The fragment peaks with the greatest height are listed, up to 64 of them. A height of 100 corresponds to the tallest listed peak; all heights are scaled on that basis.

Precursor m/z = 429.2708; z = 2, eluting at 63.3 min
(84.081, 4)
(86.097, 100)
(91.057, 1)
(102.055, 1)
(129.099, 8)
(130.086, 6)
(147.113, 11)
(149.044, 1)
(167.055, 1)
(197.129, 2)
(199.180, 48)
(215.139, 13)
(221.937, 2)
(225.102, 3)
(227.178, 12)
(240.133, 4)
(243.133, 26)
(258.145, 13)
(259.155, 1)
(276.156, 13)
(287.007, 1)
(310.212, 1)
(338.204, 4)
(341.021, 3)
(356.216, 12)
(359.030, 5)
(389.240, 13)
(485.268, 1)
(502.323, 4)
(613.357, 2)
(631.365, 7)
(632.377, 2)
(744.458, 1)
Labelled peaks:
m/z 84.08: imm K-NH3
m/z 86.10: imm L/I
m/z 102.06: imm E
m/z 130.09: y1-NH3
m/z 147.11: y1
m/z 199.18: a2
m/z 215.14: int(LE-CO)
m/z 227.18: b2
m/z 243.13: int(LE)
m/z 258.15: y2-H2O
m/z 276.16: y2
m/z 338.20: b3-H2O
m/z 356.22: b3
m/z 389.24: y3
m/z 502.32: y4
m/z 613.36: y5-H2O
m/z 631.37: y5
m/z 744.46: y6
Suggested sequence: LLEILEK
ID confidence: almost certain
Alternatives: none
Modified residues: none | Molecular formula: C40H72N8O12 | Precursor mass error: +0.1 ppm | Matched intensity: 89% | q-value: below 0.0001 | Protein: Capsular polysaccharide biosynthesis protein Cps4K (cps4K, A0A0H2UNG2) | Protein positions: 89-95 | Species: Streptococcus pneumoniae | Residues whose order the peaks leave open: none

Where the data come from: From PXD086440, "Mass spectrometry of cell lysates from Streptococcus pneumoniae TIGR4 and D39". The study covers Streptococcus pneumoniae TIGR4 and Streptococcus pneumoniae D39. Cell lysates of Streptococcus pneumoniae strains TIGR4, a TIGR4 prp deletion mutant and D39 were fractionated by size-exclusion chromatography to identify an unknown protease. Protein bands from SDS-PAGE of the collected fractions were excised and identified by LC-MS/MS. Digested with trypsin. The instrument used was Q Exactive HF.